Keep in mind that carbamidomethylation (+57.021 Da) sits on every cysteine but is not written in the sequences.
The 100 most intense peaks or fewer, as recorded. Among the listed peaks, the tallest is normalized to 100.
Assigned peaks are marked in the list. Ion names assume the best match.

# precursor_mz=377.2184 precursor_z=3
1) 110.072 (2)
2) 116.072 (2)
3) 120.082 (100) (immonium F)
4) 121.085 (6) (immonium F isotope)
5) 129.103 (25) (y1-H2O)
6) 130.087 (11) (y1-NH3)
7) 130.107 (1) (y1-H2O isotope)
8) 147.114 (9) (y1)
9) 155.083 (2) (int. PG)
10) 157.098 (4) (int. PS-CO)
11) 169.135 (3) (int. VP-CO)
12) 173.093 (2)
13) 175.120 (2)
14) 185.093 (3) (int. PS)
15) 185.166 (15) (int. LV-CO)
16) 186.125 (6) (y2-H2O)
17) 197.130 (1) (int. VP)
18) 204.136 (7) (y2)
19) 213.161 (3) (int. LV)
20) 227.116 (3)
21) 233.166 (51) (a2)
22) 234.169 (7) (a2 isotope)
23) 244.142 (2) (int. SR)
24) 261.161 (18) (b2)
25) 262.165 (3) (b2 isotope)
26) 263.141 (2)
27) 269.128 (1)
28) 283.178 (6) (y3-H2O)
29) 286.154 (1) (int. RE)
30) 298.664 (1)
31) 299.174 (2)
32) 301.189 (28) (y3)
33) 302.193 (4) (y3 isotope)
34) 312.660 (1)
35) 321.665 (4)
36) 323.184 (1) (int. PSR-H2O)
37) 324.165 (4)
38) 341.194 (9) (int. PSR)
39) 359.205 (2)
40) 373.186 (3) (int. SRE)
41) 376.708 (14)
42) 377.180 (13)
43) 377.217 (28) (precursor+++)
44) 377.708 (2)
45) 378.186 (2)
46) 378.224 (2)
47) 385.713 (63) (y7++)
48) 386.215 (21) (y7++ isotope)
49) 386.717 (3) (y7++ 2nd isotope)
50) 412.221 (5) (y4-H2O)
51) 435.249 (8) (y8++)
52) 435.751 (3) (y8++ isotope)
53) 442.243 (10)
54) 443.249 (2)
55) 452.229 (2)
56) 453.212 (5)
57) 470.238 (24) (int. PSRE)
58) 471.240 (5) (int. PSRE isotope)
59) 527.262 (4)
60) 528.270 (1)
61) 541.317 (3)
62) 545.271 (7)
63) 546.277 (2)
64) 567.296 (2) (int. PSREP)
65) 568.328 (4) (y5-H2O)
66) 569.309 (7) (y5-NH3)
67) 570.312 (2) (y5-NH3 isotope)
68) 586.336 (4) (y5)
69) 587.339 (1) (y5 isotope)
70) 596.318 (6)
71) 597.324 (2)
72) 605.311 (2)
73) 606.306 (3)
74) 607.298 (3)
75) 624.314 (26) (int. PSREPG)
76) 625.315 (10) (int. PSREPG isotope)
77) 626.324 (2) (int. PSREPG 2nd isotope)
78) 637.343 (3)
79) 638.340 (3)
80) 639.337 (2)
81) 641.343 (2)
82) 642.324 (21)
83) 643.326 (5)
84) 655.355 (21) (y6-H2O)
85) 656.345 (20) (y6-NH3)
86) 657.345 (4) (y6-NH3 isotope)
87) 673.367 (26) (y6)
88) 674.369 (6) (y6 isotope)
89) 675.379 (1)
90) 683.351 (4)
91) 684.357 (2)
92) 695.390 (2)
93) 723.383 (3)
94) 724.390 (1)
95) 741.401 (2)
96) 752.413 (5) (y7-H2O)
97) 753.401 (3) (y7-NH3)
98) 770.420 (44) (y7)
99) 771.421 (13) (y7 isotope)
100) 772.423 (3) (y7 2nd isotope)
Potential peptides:
- FLVPSREPGK | 0.99
Chemical formula: C52H84N14O14; Precursor error: +3.7 ppm; Bonds covered: 7 of 9; Protein match: Aspartate--tRNA ligase, mitochondrial (DARS2, Q6PI48); Protein positions: 226-235; Protein's organism: Homo sapiens; Neutral mass: 1128.633 Da

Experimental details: Sampled organism(s): Homo sapiens. Fragmentation method: HCD.